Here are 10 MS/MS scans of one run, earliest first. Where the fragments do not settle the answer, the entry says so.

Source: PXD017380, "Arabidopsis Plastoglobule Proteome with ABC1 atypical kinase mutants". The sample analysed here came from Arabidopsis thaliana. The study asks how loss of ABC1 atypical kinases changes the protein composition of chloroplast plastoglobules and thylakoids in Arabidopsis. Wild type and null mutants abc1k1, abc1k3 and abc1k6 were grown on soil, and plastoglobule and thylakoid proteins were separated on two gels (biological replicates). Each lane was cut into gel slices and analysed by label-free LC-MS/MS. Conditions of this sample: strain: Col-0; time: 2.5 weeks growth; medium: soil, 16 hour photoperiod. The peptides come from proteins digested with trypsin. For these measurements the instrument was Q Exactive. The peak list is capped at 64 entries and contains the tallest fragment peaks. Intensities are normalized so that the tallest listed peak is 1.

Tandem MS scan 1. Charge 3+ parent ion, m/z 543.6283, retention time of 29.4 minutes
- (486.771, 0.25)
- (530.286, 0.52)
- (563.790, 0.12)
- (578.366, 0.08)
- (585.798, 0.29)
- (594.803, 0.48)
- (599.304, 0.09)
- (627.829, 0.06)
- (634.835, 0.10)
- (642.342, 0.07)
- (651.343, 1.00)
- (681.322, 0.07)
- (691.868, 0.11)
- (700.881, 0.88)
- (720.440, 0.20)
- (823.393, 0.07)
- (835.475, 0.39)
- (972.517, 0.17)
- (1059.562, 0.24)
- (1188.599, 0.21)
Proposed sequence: DLVIESHDAAFK(+57.02)VK
Match probability: 0.65
Lower-ranked matches: DLVIESHDAAFKVK(+57.02) (confidence 0.05)
The site of the modification is ambiguous.
Fragment assignments (top candidate): y11++ = 651.343; y12++ = 700.881; y9++ = 530.286; y10++ = 594.803; y7+ = 835.475; y10-H2O++ = 585.798; y8++ = 486.771; y9+ = 1059.562; y10+ = 1188.599; y6+ = 720.440; y8+ = 972.517; y12-H2O++ = 691.868; y4+ = 578.366; y11-H2O++ = 642.342

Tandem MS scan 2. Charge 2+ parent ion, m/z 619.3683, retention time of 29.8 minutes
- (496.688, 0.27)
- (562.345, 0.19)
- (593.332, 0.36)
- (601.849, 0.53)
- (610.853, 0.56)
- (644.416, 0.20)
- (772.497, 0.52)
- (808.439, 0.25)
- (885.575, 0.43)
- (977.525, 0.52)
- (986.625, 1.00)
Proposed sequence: NHTITGLAVALK
Match probability: 0.90
Fragment assignments: y10+ = 986.625; prec-NH3++ = 610.853; y8+ = 772.497; y9+ = 885.575; b8+ = 808.439; y11++ = 562.345

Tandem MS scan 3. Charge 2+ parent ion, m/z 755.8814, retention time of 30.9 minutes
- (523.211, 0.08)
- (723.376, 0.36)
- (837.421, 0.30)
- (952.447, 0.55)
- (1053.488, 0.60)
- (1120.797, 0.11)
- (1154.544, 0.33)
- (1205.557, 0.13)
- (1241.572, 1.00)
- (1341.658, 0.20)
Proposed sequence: GIVSTTN(+0.98)NGGFTSVR
Match probability: 0.75
Lower-ranked matches: GIVSTTNN(+0.98)GGFTSVR (confidence 0.15)
The site of the modification is ambiguous.
Fragment assignments (top candidate): y12+ = 1241.572; y10+ = 1053.488; y9+ = 952.447; y7+ = 723.376; y11+ = 1154.544; y8+ = 837.421

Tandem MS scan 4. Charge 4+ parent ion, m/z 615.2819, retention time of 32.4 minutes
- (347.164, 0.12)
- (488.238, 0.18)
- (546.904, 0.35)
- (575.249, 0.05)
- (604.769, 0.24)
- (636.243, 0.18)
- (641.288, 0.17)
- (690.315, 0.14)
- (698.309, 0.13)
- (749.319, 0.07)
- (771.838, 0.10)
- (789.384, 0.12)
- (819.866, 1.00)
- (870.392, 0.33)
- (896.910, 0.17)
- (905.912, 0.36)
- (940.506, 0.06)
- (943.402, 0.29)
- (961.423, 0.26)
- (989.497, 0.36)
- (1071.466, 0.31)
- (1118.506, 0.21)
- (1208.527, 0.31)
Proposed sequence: no confident match

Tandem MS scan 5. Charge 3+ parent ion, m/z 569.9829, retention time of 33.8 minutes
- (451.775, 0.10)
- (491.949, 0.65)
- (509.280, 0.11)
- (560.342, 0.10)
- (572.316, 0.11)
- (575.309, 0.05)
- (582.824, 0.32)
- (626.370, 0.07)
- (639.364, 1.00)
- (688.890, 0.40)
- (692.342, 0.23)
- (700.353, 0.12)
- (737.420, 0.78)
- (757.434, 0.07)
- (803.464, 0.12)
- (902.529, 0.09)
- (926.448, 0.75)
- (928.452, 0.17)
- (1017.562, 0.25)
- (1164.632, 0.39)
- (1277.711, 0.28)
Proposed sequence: SFPVLFDVDKVEK(+57.02)K
Match probability: 0.55
Lower-ranked matches: SFPVLFDVDKVE(+57.02)KK (confidence 0.05); SFPVLFDVDKVEKK(+57.02) (confidence 0.05); SFPVLFDVDK(+57.02)VEKK (confidence 0.05)
The site of the modification is ambiguous.
Fragment assignments (top candidate): y10++ = 639.364; y12++ = 737.420; y12+++ = 491.949; y11++ = 688.890; y9+ = 1164.632; y9++ = 582.824; y10+ = 1277.711; y8+ = 1017.562; y6+ = 803.464; y8++ = 509.280; y7++ = 451.775; y4+ = 560.342; y7+ = 902.529

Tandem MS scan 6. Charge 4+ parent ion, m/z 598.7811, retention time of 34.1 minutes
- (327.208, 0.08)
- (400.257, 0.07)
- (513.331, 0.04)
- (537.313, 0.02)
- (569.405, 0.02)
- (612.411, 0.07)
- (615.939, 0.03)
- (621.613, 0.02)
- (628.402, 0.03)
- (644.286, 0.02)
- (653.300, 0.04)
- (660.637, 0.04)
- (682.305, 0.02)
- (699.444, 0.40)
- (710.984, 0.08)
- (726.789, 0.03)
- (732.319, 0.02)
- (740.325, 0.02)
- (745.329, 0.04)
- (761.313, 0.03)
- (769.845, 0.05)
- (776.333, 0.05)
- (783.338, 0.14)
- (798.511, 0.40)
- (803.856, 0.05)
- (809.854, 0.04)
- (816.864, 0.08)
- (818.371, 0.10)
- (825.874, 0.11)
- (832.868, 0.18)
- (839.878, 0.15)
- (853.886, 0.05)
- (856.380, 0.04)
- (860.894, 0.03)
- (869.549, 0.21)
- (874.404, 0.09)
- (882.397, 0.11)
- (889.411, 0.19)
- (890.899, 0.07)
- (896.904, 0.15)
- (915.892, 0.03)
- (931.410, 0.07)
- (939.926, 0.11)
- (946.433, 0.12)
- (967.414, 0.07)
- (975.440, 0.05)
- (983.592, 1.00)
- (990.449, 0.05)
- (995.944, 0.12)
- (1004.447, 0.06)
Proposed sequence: none found

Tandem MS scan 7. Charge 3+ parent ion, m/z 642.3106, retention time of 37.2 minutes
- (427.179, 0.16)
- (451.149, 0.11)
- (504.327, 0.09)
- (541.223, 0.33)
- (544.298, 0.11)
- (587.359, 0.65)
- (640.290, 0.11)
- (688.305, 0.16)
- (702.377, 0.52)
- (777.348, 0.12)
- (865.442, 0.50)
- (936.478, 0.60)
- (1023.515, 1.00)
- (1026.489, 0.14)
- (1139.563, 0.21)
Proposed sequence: NFPEAENVSAYDGLELR via the M+1 peak
Match probability: 0.90
Fragment assignments: y9+ = 1023.515; y5+ = 587.359; y8+ = 936.478; y6+ = 702.377; y7+ = 865.442; int. PEAEN = 541.223; b6+ = 688.305

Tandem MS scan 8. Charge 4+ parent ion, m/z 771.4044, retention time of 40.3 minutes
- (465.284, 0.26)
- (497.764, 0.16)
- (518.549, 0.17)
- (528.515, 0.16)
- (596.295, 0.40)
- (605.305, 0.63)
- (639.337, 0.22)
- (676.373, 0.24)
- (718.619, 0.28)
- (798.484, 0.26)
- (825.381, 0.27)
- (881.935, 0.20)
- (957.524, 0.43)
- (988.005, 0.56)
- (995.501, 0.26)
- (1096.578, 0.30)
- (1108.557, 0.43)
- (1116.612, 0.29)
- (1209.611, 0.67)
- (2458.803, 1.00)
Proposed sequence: IITHPNFNGNTLDNDIM(+15.99)LIKLSSPATLN
Match probability: 0.55
Lower-ranked matches: IITHPNFNGNTLDNDIMLIKLSSP(+15.99)ATLN (confidence 0.05)
The site of the modification is ambiguous.
Fragment assignments (top candidate): b11+ = 1209.611; b11++ = 605.305; y18++ = 988.005; b10+ = 1108.557; b11-H2O++ = 596.295; b15-NH3++ = 825.381; b4+ = 465.284; b6+ = 676.373; b16-NH3++ = 881.935; b9++ = 497.764

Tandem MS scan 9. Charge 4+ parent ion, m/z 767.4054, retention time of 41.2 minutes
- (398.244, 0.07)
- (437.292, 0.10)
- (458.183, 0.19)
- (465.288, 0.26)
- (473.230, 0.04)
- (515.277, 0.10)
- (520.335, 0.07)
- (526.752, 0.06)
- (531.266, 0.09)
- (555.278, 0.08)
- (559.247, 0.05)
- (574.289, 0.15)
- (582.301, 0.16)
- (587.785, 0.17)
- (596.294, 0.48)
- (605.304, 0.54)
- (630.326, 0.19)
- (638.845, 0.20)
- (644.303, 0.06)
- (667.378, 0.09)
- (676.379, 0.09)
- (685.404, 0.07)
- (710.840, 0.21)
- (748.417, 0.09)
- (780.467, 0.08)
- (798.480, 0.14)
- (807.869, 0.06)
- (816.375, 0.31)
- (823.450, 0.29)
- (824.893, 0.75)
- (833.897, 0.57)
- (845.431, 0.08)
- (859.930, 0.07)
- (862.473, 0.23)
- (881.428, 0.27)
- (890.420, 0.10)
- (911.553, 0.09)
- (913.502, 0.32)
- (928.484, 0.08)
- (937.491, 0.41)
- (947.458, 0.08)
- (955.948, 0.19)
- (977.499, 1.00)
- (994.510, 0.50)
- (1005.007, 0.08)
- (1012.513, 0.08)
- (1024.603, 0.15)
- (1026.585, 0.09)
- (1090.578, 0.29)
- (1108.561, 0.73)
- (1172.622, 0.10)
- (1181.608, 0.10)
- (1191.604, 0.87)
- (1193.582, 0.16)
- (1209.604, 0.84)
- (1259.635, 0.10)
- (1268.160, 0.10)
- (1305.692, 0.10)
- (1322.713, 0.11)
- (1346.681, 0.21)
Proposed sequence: IITHPNFNGNTLDNDIMLIKLSSPATLN
Match probability: 0.90
Fragment assignments: b9-NH3+ = 977.499; b11-H2O+ = 1191.604; b11+ = 1209.604; b15-H2O++ = 824.893; b10+ = 1108.561; b15++ = 833.897; b11++ = 605.304; b9+ = 994.510; b11-H2O++ = 596.294; b8+ = 937.491; y9-NH3+ = 913.502; b7+ = 823.450; b16-H2O++ = 881.428; b4+ = 465.288; b13-NH3++ = 710.840; b17++ = 955.948; a11+ = 1181.608; y5+ = 515.277; b23-NH3++ = 1268.160; b6+ = 676.379; y10-NH3+ = 1026.585; b18++ = 1012.513; b17-NH3++ = 947.458

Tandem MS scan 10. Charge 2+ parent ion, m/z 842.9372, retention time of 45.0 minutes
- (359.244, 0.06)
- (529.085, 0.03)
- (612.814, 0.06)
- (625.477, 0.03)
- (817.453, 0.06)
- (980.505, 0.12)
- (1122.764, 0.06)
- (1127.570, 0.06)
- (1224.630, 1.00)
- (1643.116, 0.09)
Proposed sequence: ELAFPFYTLEDAIR
Match probability: 0.90
Fragment assignments: y10+ = 1224.630; y8+ = 980.505; y3+ = 359.244; y9+ = 1127.570; y7+ = 817.453; y10++ = 612.814